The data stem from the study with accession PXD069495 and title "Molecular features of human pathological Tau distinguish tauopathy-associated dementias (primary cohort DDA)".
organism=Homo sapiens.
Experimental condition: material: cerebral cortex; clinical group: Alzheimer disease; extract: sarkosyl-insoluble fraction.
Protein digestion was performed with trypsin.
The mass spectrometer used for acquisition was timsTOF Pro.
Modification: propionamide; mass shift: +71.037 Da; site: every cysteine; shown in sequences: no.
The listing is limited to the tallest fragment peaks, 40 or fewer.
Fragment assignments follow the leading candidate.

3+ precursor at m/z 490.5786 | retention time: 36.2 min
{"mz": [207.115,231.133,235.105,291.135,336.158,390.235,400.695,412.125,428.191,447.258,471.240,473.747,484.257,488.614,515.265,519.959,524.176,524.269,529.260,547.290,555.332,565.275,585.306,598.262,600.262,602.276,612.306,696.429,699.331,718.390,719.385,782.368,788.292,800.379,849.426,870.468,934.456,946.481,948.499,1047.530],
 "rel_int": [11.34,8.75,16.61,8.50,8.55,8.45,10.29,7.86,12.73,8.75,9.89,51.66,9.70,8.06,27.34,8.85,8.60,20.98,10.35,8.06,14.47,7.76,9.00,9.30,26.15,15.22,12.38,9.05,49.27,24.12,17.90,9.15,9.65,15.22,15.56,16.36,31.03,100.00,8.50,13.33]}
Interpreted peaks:
555.332 → y(5)
718.390 → y(6)
849.426 → y(7)
946.481 → y(8)
473.747 → y(8)^2+
1047.530 → y(9)
524.269 → y(9)^2+
231.133 → y(2)-NH3
515.265 → y(9)-H2O^2+
336.158 → int. TSF
600.262 → int. PMYHA
699.331 → int. PMYHAV
What it could be:
- STSFTPMYHAVTK [0.90]
Mods: none; Elemental formula: C66H100N16O20S; Calculated monoisotopic mass: 1468.7021 Da; Share of listed intensity explained: 53%; Backbone bonds with an ion: 5 of 12; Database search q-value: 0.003; Protein's organism: Homo sapiens; Precursor neutral mass: 1468.714 Da; Peptide ends: one end was not made by the enzyme; Stretches of unproven order: S1-F4, H9-K13